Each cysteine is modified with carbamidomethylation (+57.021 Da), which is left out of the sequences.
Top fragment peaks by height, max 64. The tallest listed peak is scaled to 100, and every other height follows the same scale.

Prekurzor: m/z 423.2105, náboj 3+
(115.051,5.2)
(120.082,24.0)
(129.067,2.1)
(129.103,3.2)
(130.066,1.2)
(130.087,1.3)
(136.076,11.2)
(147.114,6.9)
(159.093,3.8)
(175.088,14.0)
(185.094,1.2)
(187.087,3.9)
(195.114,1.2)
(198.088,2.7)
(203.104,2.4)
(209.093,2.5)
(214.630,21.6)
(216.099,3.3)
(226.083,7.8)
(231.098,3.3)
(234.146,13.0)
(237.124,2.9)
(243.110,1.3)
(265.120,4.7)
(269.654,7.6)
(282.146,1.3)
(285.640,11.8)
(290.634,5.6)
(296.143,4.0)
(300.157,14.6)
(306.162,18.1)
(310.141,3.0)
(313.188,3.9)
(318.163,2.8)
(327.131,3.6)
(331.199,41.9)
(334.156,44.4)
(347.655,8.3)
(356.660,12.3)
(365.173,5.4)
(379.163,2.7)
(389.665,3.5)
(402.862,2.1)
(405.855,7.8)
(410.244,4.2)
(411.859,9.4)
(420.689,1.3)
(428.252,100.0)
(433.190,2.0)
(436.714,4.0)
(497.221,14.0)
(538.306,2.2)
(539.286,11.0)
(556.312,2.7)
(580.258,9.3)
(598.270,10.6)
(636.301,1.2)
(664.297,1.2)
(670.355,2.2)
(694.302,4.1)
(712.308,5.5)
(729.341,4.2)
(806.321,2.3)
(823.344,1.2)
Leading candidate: FWYTNQPPSK
Confidence in the match: 99%
Next best: n/a
Formula: C61H82N14O16
Calculated monoisotopic mass: 1266.6033 Da
Mass error: +5.0 ppm
Matched intensity: 72%
Cleavages seen: 8 of 9
Protein: Transmembrane protein 182 (TMEM182, Q6ZP80)
Species: Homo sapiens
Observed mass: 1266.610 Da
Stretches of unproven order: F1-W2
Marked peaks: immonium F 120.082; y1-H2O 129.103; y1-NH3 130.087; immonium Y 136.076; y1 147.114; immonium W 159.093; int. PS 185.094; int. PP 195.114; int. TN-H2O 198.088; y4++ 214.630; int. TN 216.099; y2 234.146; int. YT-CO 237.124; int. NQ 243.110; int. YT 265.120; y5-H2O++ 269.654; int. PPS 282.146; a2 306.162; y3-H2O 313.188; y3 331.199; b2 334.156; int. YTN 379.163; y4-H2O 410.244; y4 428.252; b3 497.221; y5-H2O 538.306; y5-NH3 539.286; y5 556.312; b4-H2O 580.258; b4 598.270; y6 670.355; b5-H2O 694.302; b5 712.308; b6-NH3 823.344

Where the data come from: The sample analysed here came from Homo sapiens. The digesting enzyme was trypsin. Peptides were fragmented with HCD.